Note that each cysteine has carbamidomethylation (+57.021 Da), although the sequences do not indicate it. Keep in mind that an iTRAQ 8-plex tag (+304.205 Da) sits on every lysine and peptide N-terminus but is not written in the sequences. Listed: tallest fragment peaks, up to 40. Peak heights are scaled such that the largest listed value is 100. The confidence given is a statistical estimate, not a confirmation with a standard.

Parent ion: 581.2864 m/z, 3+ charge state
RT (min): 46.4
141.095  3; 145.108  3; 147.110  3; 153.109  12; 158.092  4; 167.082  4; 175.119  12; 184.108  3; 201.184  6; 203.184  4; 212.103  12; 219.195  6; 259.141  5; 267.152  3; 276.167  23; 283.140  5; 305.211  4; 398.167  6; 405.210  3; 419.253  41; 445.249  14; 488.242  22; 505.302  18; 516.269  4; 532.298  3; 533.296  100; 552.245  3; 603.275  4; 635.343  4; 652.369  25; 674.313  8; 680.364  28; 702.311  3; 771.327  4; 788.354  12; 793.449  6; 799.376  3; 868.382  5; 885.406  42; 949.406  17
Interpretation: NNFLPNADM[Oxidation]ETR
Certainty: 0.99
Mass error: -2.0 ppm | Matched intensity: 84% | Stretches of unproven order: P5-D8
What each peak is:
141.095  3 "?"; 145.108  3 "?"; 147.110  3 "?"; 153.109  12 "?"; 158.092  4 "y1-NH3"; 167.082  4 "?"; 175.119  12 "y1"; 184.108  3 "int. PN-CO"; 201.184  6 "?"; 203.184  4 "?"; 212.103  12 "int. PN"; 219.195  6 "?"; 259.141  5 "y2-NH3"; 267.152  3 "?"; 276.167  23 "y2"; 283.140  5 "int. PNA"; 305.211  4 "intact tag"; 398.167  6 "int. PNAD"; 405.210  3 "y3"; 419.253  41 "b1"; 445.249  14 "?"; 488.242  22 "y4-CH4SO"; 505.302  18 "a2"; 516.269  4 "b2-NH3"; 532.298  3 "?"; 533.296  100 "b2"; 552.245  3 "y4"; 603.275  4 "y5-CH4SO"; 635.343  4 "?"; 652.369  25 "a3"; 674.313  8 "y6-CH4SO"; 680.364  28 "b3"; 702.311  3 "?"; 771.327  4 "?"; 788.354  12 "y7-CH4SO"; 793.449  6 "b4"; 799.376  3 "?"; 868.382  5 "?"; 885.406  42 "y8-CH4SO"; 949.406  17 "y8"

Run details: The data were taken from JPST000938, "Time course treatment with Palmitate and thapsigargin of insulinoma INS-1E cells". Species of origin: Rattus rattus. Conditions of this sample: material: INS-1E insulinoma cells; strain: INS-1E. Digestion: trypsin. Acquisition: HCD on LTQ Orbitrap Velos.